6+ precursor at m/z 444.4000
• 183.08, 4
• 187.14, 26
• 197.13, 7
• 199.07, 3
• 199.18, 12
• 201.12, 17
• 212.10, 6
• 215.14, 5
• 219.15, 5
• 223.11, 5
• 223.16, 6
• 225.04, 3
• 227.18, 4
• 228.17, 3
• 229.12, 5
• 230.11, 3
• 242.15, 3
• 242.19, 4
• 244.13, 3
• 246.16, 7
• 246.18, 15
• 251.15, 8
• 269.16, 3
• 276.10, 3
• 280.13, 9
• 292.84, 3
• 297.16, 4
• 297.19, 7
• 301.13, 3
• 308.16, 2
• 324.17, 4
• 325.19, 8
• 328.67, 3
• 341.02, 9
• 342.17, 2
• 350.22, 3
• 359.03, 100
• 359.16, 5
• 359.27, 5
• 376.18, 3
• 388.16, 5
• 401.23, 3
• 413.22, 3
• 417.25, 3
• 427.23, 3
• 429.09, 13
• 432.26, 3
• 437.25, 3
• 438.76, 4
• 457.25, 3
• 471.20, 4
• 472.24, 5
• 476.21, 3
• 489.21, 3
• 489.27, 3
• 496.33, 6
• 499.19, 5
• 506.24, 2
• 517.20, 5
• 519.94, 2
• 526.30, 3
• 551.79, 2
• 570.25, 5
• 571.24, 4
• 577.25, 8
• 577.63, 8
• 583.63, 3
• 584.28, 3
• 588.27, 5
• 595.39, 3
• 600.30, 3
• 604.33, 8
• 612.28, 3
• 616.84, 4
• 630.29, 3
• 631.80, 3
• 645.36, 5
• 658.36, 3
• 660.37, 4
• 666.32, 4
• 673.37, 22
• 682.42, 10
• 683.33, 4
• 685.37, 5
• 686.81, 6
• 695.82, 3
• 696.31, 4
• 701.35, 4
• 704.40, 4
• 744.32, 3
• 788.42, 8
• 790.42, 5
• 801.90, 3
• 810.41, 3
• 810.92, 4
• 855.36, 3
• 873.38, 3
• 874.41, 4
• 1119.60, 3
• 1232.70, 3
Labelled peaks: 246.18 = y2 +VK, 359.27 = y3 +L, 496.33 = y4 +H, 595.39 = y5 +V, 682.42 = y6 +S, 438.76 = y8^2 +GH, 292.84 = y8^3, 1119.60 = y10 +QD, 1232.70 = y11 +I, 616.84 = y11^2, 685.37 = y12^2 +H, 810.41 = y14^2 +SY, 583.63 = y15^3 +E, 227.18 = b2 +IL, 457.25 = b8^2, 228.17 = y2-18, 401.23 = y7-18^2, 551.79 = y10-17^2, 801.90 = y14-17^2, 199.18 = a2, 810.92 = y14^2 M+1
Peptide matches: {"ILKDDQTVESYHIQDGHSVHLVK": "99%"}
Mods: none | Calculated monoisotopic mass: 2660.3558 Da | Bond coverage: 12 of 22 | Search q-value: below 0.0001 | Protein's organism: Saccharomyces cerevisiae | Observed mass: 2660.356 Da | Order not fixed by the main ion series: K3-V8, S10-Y11, Q14-D15, G16-H17, V22-K23

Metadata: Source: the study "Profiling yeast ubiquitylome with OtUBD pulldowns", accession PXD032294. Taxonomy: Saccharomyces cerevisiae. Sample conditions: material: whole cell lysate, affinity pulldown eluate; medium: YPD; time: mid-exponential phase. Digestion was done with trypsin. Instrument: Q Exactive.